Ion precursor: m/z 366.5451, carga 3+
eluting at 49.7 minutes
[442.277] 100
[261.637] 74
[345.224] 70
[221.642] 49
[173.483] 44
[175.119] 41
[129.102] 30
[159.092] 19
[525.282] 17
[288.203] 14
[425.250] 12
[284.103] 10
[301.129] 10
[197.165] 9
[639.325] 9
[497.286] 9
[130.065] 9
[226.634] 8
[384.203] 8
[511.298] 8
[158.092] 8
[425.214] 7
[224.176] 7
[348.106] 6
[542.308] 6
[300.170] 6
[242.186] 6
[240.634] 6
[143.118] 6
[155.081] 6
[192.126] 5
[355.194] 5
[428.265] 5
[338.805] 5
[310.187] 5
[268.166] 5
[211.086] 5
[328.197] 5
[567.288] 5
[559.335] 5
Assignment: KIWNNPGIR
ID confidence: secure
Other possibilities: none
PTMs: none
Share of listed intensity explained: 59%
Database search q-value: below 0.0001
Observed mass: 1096.613 Da
Stretches of unproven order: K1-I2
Matched peaks: 175.119 (y1 +R); 288.203 (y2 +I); 345.224 (y3 +G); 442.277 (y4 +P); 221.642 (y4^2+); 242.186 (b2 +KI); 428.265 (b3 +W); 542.308 (b4 +N); 158.092 (y1-17); 328.197 (y3-17); 425.250 (y4-17); 224.176 (b2-18); 525.282 (b4-17); 639.325 (b5-17); 155.081 (PG internal); 268.166 (PGI internal); 300.170 (IW internal); 301.129 (WN internal); 159.092 (imm. W)

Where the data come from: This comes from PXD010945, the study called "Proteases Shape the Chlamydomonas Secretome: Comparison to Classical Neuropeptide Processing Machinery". The sample is from Chlamydomonas reinhardtii. The sample: material: soluble secretome of mating gametes; extract: SDS-PAGE gel slice, tryptic digest. Proteolysis was carried out with trypsin. MS instrument: Orbitrap Fusion | fragmentation: HCD.